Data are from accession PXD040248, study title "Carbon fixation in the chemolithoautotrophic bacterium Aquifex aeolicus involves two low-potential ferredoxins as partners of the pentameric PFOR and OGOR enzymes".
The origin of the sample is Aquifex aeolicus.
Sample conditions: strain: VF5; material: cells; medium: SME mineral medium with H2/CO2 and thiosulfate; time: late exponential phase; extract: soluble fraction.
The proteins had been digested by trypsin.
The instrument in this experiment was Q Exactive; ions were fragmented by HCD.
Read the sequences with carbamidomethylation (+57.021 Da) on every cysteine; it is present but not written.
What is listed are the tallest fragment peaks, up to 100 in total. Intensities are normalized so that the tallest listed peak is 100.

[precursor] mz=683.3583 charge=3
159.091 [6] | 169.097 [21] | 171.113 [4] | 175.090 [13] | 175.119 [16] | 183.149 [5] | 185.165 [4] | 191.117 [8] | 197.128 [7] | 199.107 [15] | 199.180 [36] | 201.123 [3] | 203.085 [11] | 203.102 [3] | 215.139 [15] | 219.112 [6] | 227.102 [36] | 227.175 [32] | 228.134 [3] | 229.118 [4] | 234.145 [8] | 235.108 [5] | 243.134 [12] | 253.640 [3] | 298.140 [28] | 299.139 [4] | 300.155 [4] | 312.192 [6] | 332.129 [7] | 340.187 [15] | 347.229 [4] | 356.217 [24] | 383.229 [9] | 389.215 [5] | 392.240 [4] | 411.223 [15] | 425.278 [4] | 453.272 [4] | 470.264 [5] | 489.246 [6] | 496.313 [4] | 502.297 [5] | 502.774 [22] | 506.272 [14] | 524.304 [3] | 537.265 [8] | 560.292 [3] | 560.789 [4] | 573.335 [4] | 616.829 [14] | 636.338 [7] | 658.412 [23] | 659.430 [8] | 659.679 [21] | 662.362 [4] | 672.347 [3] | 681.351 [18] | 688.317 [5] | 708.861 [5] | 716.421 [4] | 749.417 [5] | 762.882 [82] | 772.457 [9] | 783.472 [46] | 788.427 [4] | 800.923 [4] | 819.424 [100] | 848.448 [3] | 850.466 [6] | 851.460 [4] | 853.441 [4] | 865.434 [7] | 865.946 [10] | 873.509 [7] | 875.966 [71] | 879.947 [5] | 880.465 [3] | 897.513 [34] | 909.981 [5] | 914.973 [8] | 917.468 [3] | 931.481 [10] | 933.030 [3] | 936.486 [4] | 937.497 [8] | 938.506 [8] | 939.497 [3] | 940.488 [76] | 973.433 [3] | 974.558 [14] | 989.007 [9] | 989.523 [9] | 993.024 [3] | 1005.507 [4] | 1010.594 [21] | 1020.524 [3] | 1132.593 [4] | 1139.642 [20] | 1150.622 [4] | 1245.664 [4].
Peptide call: APEIIYELDRWGVPFSR [firm]
Modified residues: none
Formula: C96H142N24O26
Matched intensity: 55%
Backbone bonds with an ion: 13 of 16
Protein: Succinate dehydrogenase flavoprotein subunit (frdA, O66855)
Residues the ladder does not order: G12-V13, P14-S16
Identified fragments:
ion	m/z
imm(W)	159.091
b2	169.097
y1	175.119
VP internal	197.128
PE-CO internal	199.107
LD-CO internal	201.123
EI-CO internal	215.139
PE internal	227.102
LD internal	229.118
FS internal	235.108
EI internal	243.134
y4²⁺	253.640
b3	298.140
PEI internal	340.187
a4	383.229
b4	411.223
PEII internal	453.272
y4-NH3	489.246
a5	496.313
y8²⁺	502.774
y4	506.272
b5	524.304
y9²⁺	560.292
y9²⁺ iso1	560.789
y10²⁺	616.829
y16³⁺	659.679
y6	662.362
y11-H2O²⁺	672.347
y11²⁺	681.351
y12²⁺	762.882
y13²⁺	819.424
y7	848.448
y14²⁺	875.966
y15-H2O²⁺	931.481
y15²⁺	940.488
y16²⁺	989.007
Probable co-eluting peptide: LLEINPLAIVDR (2+), giving b2 227.175, b3 356.217, y3 389.215, y4 502.297, y5 573.335, y7 783.472, y8 897.513, y9 1010.594, y10 1139.642